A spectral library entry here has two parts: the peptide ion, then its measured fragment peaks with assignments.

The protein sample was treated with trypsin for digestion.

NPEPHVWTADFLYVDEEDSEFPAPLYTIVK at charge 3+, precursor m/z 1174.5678
mz=120.081 int=13 <immonium F>
mz=129.102 int=10 <y1-H2O>
mz=136.075 int=22 <immonium Y>
mz=147.113 int=5 <y1>
mz=174.160 int=9
mz=212.104 int=4 <b2>
mz=215.117 int=3
mz=217.089 int=4
mz=235.132 int=5
mz=245.093 int=9
mz=263.127 int=4
mz=277.147 int=4
mz=374.152 int=10
mz=457.246 int=5
mz=460.304 int=11
mz=475.258 int=4 <internal-PLYT>
mz=489.147 int=4 <internal-DEED>
mz=542.303 int=5
mz=570.304 int=4
mz=588.282 int=6
mz=623.377 int=8 <y5>
mz=625.331 int=5
mz=643.348 int=6 <internal-PAPLYT>
mz=674.328 int=9 <b6>
mz=687.344 int=6
mz=738.422 int=8
mz=756.439 int=4
mz=777.361 int=4 <b13-NH3 2+>
mz=807.386 int=5
mz=833.516 int=34 <y7>
mz=855.500 int=5
mz=860.405 int=6 <b7>
mz=904.552 int=7 <y8>
mz=954.450 int=3
mz=961.457 int=5 <b8>
mz=1001.604 int=100 <y9>
mz=1021.451 int=4
mz=1032.479 int=8 <b9>
mz=1067.518 int=6
mz=1129.516 int=4 <b10-H2O>
mz=1147.514 int=16 <b10>
mz=1148.689 int=39
mz=1180.551 int=5
mz=1230.584 int=4
mz=1266.589 int=11
mz=1266.593 int=3 <a11>
mz=1277.568 int=4 <b11-NH3>
mz=1277.720 int=10 <y11>
mz=1294.587 int=24 <b11>
mz=1294.592 int=23
mz=1364.744 int=12 <y12>
mz=1379.679 int=7 <a12>
mz=1389.649 int=4 <b12-H2O>
mz=1390.654 int=4 <b12-NH3>
mz=1407.665 int=21
mz=1407.672 int=28 <b12>
mz=1479.773 int=11 <y13>
mz=1542.767 int=5 <y26 2+>
mz=1570.733 int=15 <b13>
mz=1570.743 int=12
mz=1608.817 int=5 <y14>
mz=1669.792 int=8 <b14>
mz=1784.839 int=4 <b15>
mz=1852.903 int=3 <y16>
Assignment confidence: 0.99

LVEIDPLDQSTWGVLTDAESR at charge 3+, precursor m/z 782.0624
mz=102.055 int=7 <immonium E>
mz=120.079 int=35
mz=136.075 int=57
mz=147.113 int=8
mz=159.090 int=32 <immonium W>
mz=173.117 int=8
mz=175.119 int=13 <y1>
mz=183.141 int=6
mz=185.161 int=33
mz=187.103 int=9
mz=197.128 int=7
mz=199.128 int=9
mz=201.116 int=10
mz=207.113 int=50
mz=213.150 int=23
mz=215.139 int=5
mz=217.115 int=7
mz=219.136 int=5
mz=229.119 int=11
mz=233.159 int=12
mz=235.112 int=15
mz=245.129 int=5 <y2-NH3>
mz=259.123 int=13
mz=262.151 int=10 <y2>
mz=326.171 int=9 <internal-IDP>
mz=342.204 int=15 <b3>
mz=369.224 int=27
mz=454.229 int=6 <internal-PLDQ>
mz=462.232 int=14 <y4>
mz=473.236 int=10
mz=505.332 int=6
mz=516.294 int=24
mz=570.314 int=8 <b5>
mz=577.258 int=17 <y5>
mz=624.301 int=6
mz=629.380 int=21
mz=678.303 int=39 <y6>
mz=683.326 int=6
mz=701.325 int=5
mz=719.347 int=8
mz=728.459 int=10
mz=737.351 int=11
mz=765.351 int=10
mz=773.391 int=8 <y7-H2O>
mz=791.390 int=45 <y7>
mz=890.466 int=12 <y8>
mz=895.463 int=5 <b8>
mz=914.505 int=21
mz=930.449 int=6 <y9-NH3>
mz=947.478 int=49 <y9>
mz=1015.561 int=22
mz=1048.553 int=8
mz=1094.554 int=7
mz=1098.551 int=6
mz=1128.630 int=12
mz=1133.563 int=20 <y10>
mz=1234.613 int=10 <y11>
mz=1286.697 int=12
mz=1321.663 int=6 <y12>
mz=1415.698 int=7
mz=1883.045 int=18
mz=2000.027 int=9
mz=2012.071 int=22
mz=2113.118 int=100
Assignment confidence: 0.99

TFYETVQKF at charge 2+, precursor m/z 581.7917
mz=101.070 int=17 <immonium Q>
mz=110.071 int=22
mz=116.070 int=9
mz=120.081 int=47 <immonium F>
mz=129.101 int=67
mz=136.075 int=50 <immonium Y>
mz=143.096 int=9
mz=147.104 int=20
mz=156.087 int=33
mz=159.087 int=5
mz=166.086 int=5 <y1>
mz=169.116 int=3
mz=171.112 int=3
mz=174.157 int=10
mz=177.102 int=5
mz=183.131 int=9
mz=185.137 int=12
mz=197.128 int=3
mz=201.123 int=40
mz=203.096 int=6
mz=211.132 int=5
mz=213.123 int=38
mz=217.118 int=7
mz=221.129 int=100 <a2>
mz=230.112 int=4
mz=240.133 int=13
mz=249.132 int=24
mz=257.161 int=9
mz=260.197 int=3
mz=266.121 int=5
mz=278.150 int=3
mz=284.133 int=11
mz=294.178 int=17 <y2>
mz=313.187 int=3
mz=329.181 int=4 <internal-TVQ>
mz=351.200 int=6
mz=355.188 int=7
mz=363.176 int=4
mz=376.151 int=8 <internal-YET-H2O>
mz=394.159 int=7 <internal-YET>
mz=397.220 int=12
mz=405.214 int=8 <y3-NH3>
mz=412.183 int=3 <b3>
mz=422.240 int=9 <y3>
mz=471.197 int=4
mz=489.209 int=8
mz=507.224 int=6
mz=545.253 int=5
mz=622.364 int=11 <y5>
mz=751.398 int=11 <y6>
mz=804.411 int=6
mz=839.435 int=11
mz=879.448 int=6
mz=914.464 int=25 <y7>
mz=933.460 int=13
mz=1054.520 int=5
mz=1116.568 int=7
mz=1143.567 int=12
Assignment confidence: 0.99

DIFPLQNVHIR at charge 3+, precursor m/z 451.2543
mz=101.071 int=4 <immonium Q>
mz=110.071 int=3 <immonium H>
mz=120.080 int=67 <immonium F>
mz=141.102 int=4
mz=147.112 int=3
mz=156.102 int=7
mz=175.119 int=10 <y1>
mz=183.145 int=32
mz=199.180 int=6
mz=201.123 int=100 <a2>
mz=211.144 int=10 <internal-PL>
mz=217.133 int=7 <internal-FP-CO>
mz=226.156 int=4
mz=229.118 int=20 <b2>
mz=233.165 int=6
mz=245.131 int=6 <internal-FP>
mz=257.197 int=5
mz=261.229 int=2
mz=288.204 int=6 <y2>
mz=326.196 int=22 <y8 3+>
mz=339.201 int=6 <internal-PLQ>
mz=359.184 int=6
mz=369.174 int=3
mz=377.196 int=4
mz=383.720 int=6 <y6 2+>
mz=387.182 int=8
mz=397.175 int=3
mz=405.188 int=4
mz=425.263 int=15 <y3>
mz=480.277 int=8 <y8-NH3 2+>
mz=524.328 int=9 <y4>
mz=562.321 int=13 <y9 2+>
mz=638.371 int=39 <y5>
mz=673.427 int=8
mz=748.417 int=14
mz=749.406 int=10 <y6-NH3>
mz=766.431 int=69 <y6>
mz=844.475 int=5
mz=862.488 int=5 <y7-NH3>
mz=879.515 int=45 <y7>
mz=879.518 int=17
mz=976.561 int=7
mz=976.570 int=52 <y8>
Assignment confidence: 0.99

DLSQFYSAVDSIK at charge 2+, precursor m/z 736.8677
mz=120.081 int=28 <immonium F>
mz=129.096 int=22
mz=130.079 int=13
mz=136.075 int=25 <immonium Y>
mz=147.110 int=23 <y1>
mz=159.099 int=39
mz=169.127 int=23
mz=171.107 int=16
mz=181.079 int=14
mz=185.154 int=12
mz=187.112 int=21
mz=197.126 int=15
mz=199.113 int=28
mz=201.123 int=100 <a2>
mz=213.142 int=12
mz=216.098 int=41
mz=229.119 int=58 <b2>
mz=235.110 int=27
mz=263.113 int=16
mz=272.161 int=11
mz=282.150 int=15
mz=298.151 int=20
mz=316.150 int=15 <b3>
mz=347.230 int=20 <y3>
mz=455.254 int=20
mz=462.256 int=21 <y4>
mz=485.201 int=33
mz=553.285 int=13
mz=561.327 int=11 <y5>
mz=563.265 int=16
mz=571.289 int=14
mz=581.275 int=42
mz=584.269 int=14
mz=591.266 int=21
mz=599.284 int=62
mz=609.268 int=42
mz=617.294 int=37
mz=627.278 int=70
mz=632.362 int=18 <y6>
mz=637.259 int=17
mz=645.287 int=56
mz=655.270 int=37
mz=663.311 int=15
mz=673.287 int=43
mz=691.317 int=19
mz=719.398 int=60 <y7>
mz=784.477 int=11
mz=847.396 int=14
mz=860.511 int=24
mz=865.405 int=14
mz=871.454 int=44
mz=882.457 int=84 <y8>
mz=959.578 int=11
mz=1029.526 int=91 <y9>
mz=1049.420 int=18
mz=1075.607 int=28
mz=1139.568 int=12 <y10-H2O>
mz=1140.557 int=13 <y10-NH3>
mz=1157.594 int=13 <y10>
mz=1175.667 int=25
mz=1228.606 int=18
mz=1244.614 int=22 <y11>
mz=1276.715 int=23
mz=1373.769 int=27
Assignment confidence: 0.99